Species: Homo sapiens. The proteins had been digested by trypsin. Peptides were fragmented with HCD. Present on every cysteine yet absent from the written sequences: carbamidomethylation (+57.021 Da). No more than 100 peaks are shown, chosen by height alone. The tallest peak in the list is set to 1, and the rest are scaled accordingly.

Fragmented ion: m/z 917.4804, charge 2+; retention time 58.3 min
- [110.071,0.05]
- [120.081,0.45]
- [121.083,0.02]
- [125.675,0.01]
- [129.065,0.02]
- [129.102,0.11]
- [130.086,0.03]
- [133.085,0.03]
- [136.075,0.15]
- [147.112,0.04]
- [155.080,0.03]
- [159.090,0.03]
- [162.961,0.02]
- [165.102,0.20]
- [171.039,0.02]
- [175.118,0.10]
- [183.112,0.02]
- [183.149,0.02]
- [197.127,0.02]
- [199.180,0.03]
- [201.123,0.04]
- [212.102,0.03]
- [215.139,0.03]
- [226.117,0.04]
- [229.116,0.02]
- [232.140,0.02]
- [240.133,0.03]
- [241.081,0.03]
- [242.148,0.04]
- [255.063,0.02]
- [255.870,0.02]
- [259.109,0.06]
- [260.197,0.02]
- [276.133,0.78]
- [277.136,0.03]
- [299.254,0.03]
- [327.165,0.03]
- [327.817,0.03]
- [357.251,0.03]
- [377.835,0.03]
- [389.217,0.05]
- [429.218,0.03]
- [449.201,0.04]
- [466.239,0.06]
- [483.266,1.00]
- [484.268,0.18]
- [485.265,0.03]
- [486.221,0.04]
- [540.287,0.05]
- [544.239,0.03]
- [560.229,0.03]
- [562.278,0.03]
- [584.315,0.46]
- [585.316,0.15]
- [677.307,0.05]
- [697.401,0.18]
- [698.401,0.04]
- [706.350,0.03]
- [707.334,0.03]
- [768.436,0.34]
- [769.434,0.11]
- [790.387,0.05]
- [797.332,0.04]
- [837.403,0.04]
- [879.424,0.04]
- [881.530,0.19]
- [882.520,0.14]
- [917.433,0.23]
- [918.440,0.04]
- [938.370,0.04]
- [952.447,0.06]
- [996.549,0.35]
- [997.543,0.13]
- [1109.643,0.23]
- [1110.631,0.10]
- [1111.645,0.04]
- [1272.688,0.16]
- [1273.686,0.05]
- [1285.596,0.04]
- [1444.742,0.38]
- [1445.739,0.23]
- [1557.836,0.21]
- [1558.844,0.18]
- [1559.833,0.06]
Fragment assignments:
175.118 y_1
483.266 y_4
584.315 y_5
697.401 y_6
768.436 y_7
881.530 y_8
996.549 y_9
1109.643 y_10
1272.688 y_11
1444.742 y_13
1557.836 y_14
276.133 b_2
389.217 b_3
837.403 b_7
952.447 b_8
466.239 y_4-NH3
259.109 b_2-NH3
429.218 b_4-NH3
544.239 b_5-NH3
197.127 internal IT-H2O
201.123 internal LD-CO
212.102 internal PN
215.139 internal IT
229.116 internal LD
242.148 internal QI
449.201 internal IGDY
120.081 imm F
136.075 imm Y
121.083 imm F isotope
277.136 b_2 isotope
484.268 y_4 isotope
585.316 y_5 isotope
698.401 y_6 isotope
769.434 y_7 isotope
1273.686 y_11 isotope
1445.739 y_13 isotope
1558.844 y_14 isotope
ID: FQIGDYLDIAITPPNR isolated at M+1, probability 90%
Molecular formula: C84H129N21O25
Monoisotopic mass: 1831.9468 Da
Protein: Histone deacetylase complex subunit SAP18 (SAP18, O00422)
Residues: 127-142